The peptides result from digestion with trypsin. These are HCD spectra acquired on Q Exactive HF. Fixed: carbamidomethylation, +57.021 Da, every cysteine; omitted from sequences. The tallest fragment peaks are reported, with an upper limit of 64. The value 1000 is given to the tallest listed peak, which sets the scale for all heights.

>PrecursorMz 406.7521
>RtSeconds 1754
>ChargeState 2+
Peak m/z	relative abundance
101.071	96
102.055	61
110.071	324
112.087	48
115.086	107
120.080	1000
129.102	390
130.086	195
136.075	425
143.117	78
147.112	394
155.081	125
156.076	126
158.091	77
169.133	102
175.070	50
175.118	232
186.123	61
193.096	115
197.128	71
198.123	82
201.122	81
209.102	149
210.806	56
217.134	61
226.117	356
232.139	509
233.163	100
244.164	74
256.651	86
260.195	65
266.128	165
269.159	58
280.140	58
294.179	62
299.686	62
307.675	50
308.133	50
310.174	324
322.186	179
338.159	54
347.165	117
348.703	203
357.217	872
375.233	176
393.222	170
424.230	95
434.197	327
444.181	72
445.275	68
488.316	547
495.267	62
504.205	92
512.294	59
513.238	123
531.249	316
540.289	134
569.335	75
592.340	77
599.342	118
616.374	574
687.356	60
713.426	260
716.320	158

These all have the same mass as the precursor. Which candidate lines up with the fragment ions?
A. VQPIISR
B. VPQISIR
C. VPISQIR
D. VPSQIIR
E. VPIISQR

Answer: B
A count of matched b and y ions gives 5 for A, 7 for B, 5 for C, 5 for D and 5 for E.

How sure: 98%
Interpreted peaks:
175.118	y1
375.233	y3
488.316	y4
616.374	y5
713.426	y6
357.217	y6++
197.128	b2
158.091	y1-NH3
599.342	y5-NH3
299.686	y5-H2O++
348.703	y6-NH3++
169.133	a2
101.071	immonium Q
112.087	immonium R-NH3